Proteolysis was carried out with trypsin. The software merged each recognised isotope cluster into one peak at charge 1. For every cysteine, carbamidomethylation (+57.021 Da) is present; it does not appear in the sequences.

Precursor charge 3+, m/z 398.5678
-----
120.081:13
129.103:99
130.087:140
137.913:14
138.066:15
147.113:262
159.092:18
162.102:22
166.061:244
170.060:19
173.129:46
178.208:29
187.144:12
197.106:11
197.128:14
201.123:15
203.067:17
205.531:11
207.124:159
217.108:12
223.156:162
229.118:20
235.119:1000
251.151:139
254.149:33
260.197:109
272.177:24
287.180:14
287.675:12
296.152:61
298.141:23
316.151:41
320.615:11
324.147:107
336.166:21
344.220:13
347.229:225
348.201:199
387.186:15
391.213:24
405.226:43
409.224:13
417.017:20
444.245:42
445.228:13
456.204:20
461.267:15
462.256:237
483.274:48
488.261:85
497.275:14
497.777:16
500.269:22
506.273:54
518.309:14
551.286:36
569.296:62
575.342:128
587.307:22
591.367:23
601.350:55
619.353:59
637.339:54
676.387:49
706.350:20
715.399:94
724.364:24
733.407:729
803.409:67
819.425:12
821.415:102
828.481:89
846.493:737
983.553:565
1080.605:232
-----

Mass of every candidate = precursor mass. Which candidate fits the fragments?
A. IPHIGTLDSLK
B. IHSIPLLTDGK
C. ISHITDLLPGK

Answer: A

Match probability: 99%
Annotated peaks:
147.113,y1
260.197,y2
347.229,y3
462.256,y4
575.342,y5
676.387,y6
733.407,y7
846.493,y8
983.553,y9
1080.605,y10
348.201,b3
518.309,b5
619.353,b6
129.103,y1-H2O
130.087,y1-NH3
444.245,y4-H2O
445.228,y4-NH3
715.399,y7-H2O
828.481,y8-H2O
483.274,y9-H2O++
601.350,b6-H2O
173.129,SL-CO internal
201.123,SL internal
203.067,DS internal
207.124,PH-CO internal
223.156,HI-CO internal
229.118,LD internal
235.119,PH internal
251.151,HI internal
298.141,LDS-H2O internal
316.151,LDS internal
387.186,GTLD internal
405.226,PHIG internal
506.273,PHIGT internal